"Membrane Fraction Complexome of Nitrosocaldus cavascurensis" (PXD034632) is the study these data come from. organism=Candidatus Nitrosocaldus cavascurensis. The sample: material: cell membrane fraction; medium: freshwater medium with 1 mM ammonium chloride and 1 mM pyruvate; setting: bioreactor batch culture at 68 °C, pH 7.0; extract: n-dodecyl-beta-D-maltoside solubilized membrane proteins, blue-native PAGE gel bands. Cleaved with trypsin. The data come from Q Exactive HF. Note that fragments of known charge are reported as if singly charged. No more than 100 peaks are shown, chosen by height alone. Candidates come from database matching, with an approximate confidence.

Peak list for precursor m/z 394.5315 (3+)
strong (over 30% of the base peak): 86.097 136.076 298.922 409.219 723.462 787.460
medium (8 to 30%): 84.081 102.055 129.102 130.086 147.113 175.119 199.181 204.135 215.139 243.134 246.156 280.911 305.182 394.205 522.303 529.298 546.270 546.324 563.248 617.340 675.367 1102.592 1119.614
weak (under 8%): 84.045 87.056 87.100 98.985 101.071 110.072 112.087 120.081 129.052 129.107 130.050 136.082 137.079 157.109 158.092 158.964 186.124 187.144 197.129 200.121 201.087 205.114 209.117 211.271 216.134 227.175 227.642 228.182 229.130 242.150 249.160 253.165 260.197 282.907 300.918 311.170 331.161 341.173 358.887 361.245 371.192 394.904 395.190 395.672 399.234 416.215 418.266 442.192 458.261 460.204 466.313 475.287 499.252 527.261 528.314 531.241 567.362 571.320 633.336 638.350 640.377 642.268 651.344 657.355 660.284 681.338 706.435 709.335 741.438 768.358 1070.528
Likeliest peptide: SKDEAELYAR, 99%
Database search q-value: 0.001
Protein match: Uncharacterized protein (NCAV_0977, A0A2K5ARC7)
Order not fixed by the main ion series: S1-K2
Marked peaks: 84.045 (imm E-H2O) | 84.081 (imm K-NH3) | 86.097 (imm L/I) | 87.100 (imm L/I+i) | 102.055 (imm E) | 112.087 (imm R-NH3) | 136.076 (imm Y) | 137.079 (imm Y+i) | 157.109 (y1-H2O) | 158.092 (y1-NH3) | 175.119 (y1) | 205.114 (y3²⁺) | 216.134 (b2) | 229.130 (y2-NH3) | 246.156 (y2) | 331.161 (b3) | 409.219 (y3) | 442.192 (b4-H2O) | 460.204 (b4) | 522.303 (y4) | 531.241 (b5) | 633.336 (y5-H2O) | 642.268 (b6-H2O) | 651.344 (y5) | 660.284 (b6)